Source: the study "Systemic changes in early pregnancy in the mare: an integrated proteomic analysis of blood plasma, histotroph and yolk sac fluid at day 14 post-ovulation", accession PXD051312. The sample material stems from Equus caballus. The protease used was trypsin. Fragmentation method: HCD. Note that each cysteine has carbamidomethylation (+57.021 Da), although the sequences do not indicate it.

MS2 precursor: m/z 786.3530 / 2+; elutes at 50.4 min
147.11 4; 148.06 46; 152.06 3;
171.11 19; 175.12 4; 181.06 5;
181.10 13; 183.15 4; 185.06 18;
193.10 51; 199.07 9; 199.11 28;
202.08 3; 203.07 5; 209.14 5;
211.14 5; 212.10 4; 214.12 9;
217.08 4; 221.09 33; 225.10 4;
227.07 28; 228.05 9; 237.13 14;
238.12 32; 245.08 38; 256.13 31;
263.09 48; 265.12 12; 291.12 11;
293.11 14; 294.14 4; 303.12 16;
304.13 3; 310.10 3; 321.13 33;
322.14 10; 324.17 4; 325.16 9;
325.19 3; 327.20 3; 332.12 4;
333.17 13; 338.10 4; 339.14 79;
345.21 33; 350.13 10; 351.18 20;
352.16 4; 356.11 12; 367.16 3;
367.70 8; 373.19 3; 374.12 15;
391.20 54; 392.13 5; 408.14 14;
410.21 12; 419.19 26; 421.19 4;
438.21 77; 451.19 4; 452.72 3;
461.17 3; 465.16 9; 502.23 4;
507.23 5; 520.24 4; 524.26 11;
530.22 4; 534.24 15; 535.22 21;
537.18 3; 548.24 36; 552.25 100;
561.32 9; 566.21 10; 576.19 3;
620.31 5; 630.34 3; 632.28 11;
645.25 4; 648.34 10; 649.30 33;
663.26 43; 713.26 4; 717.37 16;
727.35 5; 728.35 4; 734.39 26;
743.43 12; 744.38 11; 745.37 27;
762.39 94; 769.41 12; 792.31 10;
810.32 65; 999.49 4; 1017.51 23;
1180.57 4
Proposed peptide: NSHVNPLPTGYEDE
Probability correct: 99%
Chemical formula: C67H98N18O26; Intensity explained: 78%; Cleavages seen: 11 of 13; Observed mass: 1570.691 Da; Residues whose order the peaks leave open: N1-S2, T9-G10
Assignments: y(1) 148.06 | int. PT-28 171.11 | int. PT-18 181.10 | int. PL-28 183.15 | b(2)-17 185.06 | int. GY-28 193.10 | int. PT 199.11 | b(2) 202.08 | int. HV-28 209.14 | int. PL 211.14 | int. NP 212.10 | int. VN 214.12 | int. GY 221.09 | int. SH 225.10 | int. HV 237.13 | int. PTG-18 238.12 | y(2)-18 245.08 | int. PTG 256.13 | y(2) 263.09 | int. YE-28 265.12 | int. YE 293.11 | int. TGY-18 304.13 | b(3)-18 321.13 | int. TGY 322.14 | int. SHV 324.17 | int. NPL 325.19 | int. GYE-18 332.12 | b(3) 339.14 | int. GYE 350.13 | int. HVN 351.18 | b(7)-17(2+) 373.19 | y(3)-18 374.12 | y(3) 392.13 | int. YED 408.14 | a(4) 410.21 | int. PTGY 419.19 | b(4)-17 421.19 | b(4) 438.21 | int. TGYE 451.19 | int. GYED 465.16 | a(5) 524.26 | b(5)-18 534.24 | b(5)-17 535.22 | y(4)-18 537.18 | int. PTGYE 548.24 | b(5) 552.25 | b(6)-17 632.28 | b(6) 649.30 | int. PTGYED 663.26 | y(6) 713.26 | a(7) 734.39 | b(7)-18 744.38 | b(7)-17 745.37 | b(7) 762.39 | y(7)-18 792.31 | y(7) 810.32 | b(10)-18 999.49 | b(10) 1017.51 | b(11) 1180.57